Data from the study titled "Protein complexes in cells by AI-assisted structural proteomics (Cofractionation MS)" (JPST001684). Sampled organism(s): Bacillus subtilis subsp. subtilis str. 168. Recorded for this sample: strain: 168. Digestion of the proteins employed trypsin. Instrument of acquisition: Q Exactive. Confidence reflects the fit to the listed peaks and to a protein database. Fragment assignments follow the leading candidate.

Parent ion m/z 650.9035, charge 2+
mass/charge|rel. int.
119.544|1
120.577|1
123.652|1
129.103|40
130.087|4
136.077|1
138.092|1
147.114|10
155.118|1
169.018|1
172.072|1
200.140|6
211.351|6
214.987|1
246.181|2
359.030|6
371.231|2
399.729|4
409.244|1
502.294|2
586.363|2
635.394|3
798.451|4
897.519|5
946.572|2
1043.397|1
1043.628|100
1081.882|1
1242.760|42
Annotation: 147.11 -> y1, 246.18 -> y2, 129.10 -> y1-H2O, 130.09 -> y1-NH3
Possible peptides: {"KKILVDMINVK": "tentative, 60%", "another sequence or form": "tentative, 40%"}
Measured neutral mass: 1299.792 Da